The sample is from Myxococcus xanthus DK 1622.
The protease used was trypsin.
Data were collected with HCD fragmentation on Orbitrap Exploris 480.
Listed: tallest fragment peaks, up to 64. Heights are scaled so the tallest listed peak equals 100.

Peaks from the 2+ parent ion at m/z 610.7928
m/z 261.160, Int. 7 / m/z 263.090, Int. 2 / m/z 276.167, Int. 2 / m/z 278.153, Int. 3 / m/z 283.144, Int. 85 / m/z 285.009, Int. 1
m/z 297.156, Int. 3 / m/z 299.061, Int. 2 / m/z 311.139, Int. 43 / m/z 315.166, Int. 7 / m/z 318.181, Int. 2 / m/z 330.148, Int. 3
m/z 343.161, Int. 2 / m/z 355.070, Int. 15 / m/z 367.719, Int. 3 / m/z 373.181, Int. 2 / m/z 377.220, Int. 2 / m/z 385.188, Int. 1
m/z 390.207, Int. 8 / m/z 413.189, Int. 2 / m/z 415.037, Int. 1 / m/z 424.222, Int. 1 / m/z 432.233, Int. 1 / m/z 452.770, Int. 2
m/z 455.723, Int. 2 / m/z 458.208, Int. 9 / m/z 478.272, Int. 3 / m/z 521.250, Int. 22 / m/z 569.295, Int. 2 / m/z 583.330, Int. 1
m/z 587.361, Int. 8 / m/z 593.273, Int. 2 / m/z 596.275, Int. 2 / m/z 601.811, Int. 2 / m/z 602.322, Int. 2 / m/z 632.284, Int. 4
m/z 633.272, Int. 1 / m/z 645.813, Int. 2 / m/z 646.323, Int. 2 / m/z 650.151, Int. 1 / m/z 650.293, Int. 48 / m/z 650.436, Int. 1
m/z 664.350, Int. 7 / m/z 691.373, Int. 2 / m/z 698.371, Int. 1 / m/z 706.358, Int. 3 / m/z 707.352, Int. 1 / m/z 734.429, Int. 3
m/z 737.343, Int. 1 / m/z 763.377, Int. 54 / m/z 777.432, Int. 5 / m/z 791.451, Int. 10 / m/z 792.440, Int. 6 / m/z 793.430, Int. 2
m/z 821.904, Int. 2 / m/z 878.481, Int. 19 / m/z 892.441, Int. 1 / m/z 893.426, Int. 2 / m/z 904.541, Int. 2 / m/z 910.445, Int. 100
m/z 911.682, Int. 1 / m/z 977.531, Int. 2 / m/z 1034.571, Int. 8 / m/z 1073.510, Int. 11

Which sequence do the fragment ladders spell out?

Precursor (2+) at m/z 610.7928: neutral mass 1219.571 Da.

y ladder (C-terminus first), start = water + proton (19.018):
y2 276.167: +257.149 = a gap that could be E + K, or R + T
y3 390.207: +114.040 = N
y4 521.250: +131.043 = M
y5 650.293: +129.043 = E
y6 763.377: +113.084 = L/I
y7 910.445: +147.068 = F
y8 1073.510: +163.065 = Y
What remains between the final y ion and the whole peptide (MH+)? 147.07 = F

From a start of one proton (1.007), the b ions read from the N-terminal end:
b2 311.139: +310.132 = a gap that could be F + Y
b3 458.208: +147.069 = F

These singly charged ions give only part of the sequence: FYFLEMN[257.149]. Mass does not tell L from I, so L stands for either.

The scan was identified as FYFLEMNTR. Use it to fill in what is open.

TR weighs 257.149, for the gap of 257.149.
Total: 1219.570 Da calculated, 1219.571 Da from the precursor.

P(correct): 0.85
Competing matches: FYFIEMNTR - 0.10
Peak identities, assuming the first:
y7: 910.45
a2: 283.14
y6: 763.38
y5: 650.29
b2: 311.14
y4: 521.25
y8: 1073.51
b3: 458.21
y3: 390.21
int(FL): 261.16
y5-H2O: 632.28
y2: 276.17
y7 2+: 455.72
y7-NH3: 893.43
y3-NH3: 373.18
y5-NH3: 633.27
y7-H2O: 892.44
int(YFL): 424.22